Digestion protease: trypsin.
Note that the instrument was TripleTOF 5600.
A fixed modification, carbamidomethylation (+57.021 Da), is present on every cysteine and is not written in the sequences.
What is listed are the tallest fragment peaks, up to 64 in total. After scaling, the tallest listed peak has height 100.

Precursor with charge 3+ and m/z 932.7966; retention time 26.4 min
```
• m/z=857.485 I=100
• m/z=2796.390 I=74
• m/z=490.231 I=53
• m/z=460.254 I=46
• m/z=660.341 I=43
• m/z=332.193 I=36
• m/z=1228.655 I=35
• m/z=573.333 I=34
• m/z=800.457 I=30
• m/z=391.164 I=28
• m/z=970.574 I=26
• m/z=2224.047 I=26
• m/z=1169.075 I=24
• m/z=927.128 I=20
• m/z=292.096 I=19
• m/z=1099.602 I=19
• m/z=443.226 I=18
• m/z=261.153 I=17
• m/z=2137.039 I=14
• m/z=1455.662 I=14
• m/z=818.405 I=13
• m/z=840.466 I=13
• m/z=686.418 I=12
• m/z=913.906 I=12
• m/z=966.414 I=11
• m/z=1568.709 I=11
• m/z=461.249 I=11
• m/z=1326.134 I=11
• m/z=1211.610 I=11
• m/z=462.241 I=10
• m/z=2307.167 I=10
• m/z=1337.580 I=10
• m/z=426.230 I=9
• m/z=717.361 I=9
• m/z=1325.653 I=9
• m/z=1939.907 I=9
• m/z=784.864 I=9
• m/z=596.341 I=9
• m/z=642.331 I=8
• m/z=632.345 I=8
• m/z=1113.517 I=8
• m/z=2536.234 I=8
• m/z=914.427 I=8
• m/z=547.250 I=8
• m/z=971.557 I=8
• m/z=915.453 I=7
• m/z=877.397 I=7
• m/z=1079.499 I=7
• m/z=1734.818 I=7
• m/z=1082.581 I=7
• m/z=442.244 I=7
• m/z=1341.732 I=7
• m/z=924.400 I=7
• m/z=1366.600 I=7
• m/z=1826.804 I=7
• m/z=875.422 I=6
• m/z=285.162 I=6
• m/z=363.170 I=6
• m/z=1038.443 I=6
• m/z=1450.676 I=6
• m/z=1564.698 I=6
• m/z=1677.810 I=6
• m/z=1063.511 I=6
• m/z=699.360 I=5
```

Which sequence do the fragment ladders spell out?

The precursor has m/z 932.7966 and charge 3+, which gives a neutral mass of 2795.368 Da.

y series read C-terminus first; origin at water plus a proton (19.018):
y2 261.153: +242.135 = possibly E + L/I, or K + N (order not shown)
y3 332.193: +71.040 = A
y4 460.254: +128.061 = Q
y5 573.333: +113.079 = L/I
y6 686.418: +113.085 = L/I
y7 800.457: +114.039 = N
y8 857.485: +57.028 = G
y9 970.574: +113.089 = L/I
y10 1099.602: +129.028 = E
y11 1228.655: +129.053 = E
y12 1341.732: +113.077 = L/I
y(n) 2137.039: +795.307 = a gap, left open
MH+ - last y ion: 659.34 = a gap, left open

b ladder from the N-terminus, baseline proton = 1.007:
b(n) 292.096: +291.089 = possibly C(+57.02) + M (order not shown)
b(n) 391.164: +99.068 = V
b(n) 490.231: +99.067 = V
b(n) 547.250: +57.019 = G
b(n) 660.341: +113.091 = L/I
b(n) 717.361: +57.020 = G
b(n) 818.405: +101.044 = T
b(n) 875.422: +57.017 = G
b(n) 1063.511: +188.089 = possibly S + T (order not shown)
b(n) 1455.662: +392.151 = a gap, left open
b(n) 1939.907: +484.245 = a gap, left open
b(n) 2224.047: +284.140 = possibly F + H, or Q + R (order not shown)
b(n) 2536.234: +312.187 = a gap consistent with R + R
Step from the final b ion to the whole peptide (MH+ - H2O): 242.13 = possibly E + L/I, or K + N (order not shown)

The steps fix {291.089}VVGLGTG{188.089}{392.151}LEELGNLLQA{242.135}, where a mass stands for residues that they leave open. Each L may be isoleucine.

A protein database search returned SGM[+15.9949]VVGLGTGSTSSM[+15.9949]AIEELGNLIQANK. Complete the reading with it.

The gap of 291.089 is SGM[+15.9949], calculated 291.089.
The gap of 188.089 is ST, calculated 188.080.
The gap of 392.151 is SSM[+15.9949]A, calculated 392.137.
The gap of 242.135 is NK, calculated 242.138.
The peptide's calculated mass is 2795.368 Da.

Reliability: 0.99
Annotation: y(2) (261.153), y(3) (332.193), y(4) (460.254), y(5) (573.333), y(6) (686.418), y(7) (800.457), y(8) (857.485), y(9) (970.574), y(10) (1099.602), y(11) (1228.655), y(12) (1341.732), y(21) (2137.039), y(23) (2307.167), b(3) (292.096), b(4) (391.164), b(5) (490.231), b(6) (547.250), b(7) (660.341), b(8) (717.361), b(9) (818.405), b(10) (875.422), b(12) (1063.511), b(16) (1455.662), b(17) (1568.709), b(19) (1826.804), b(20) (1939.907), b(23) (2224.047), b(26) (2536.234), y(4)-17 (443.226), y(8)-17 (840.466), y(10)-17 (1082.581), y(11)-17 (1211.610), b(7)-64 (596.341), b(7)-18 (642.331), b(8)-18 (699.360), b(15)-18 (1366.600), a(4) (363.170), a(5) (462.241), a(7) (632.345), p-17^3 (927.128), p (2796.390)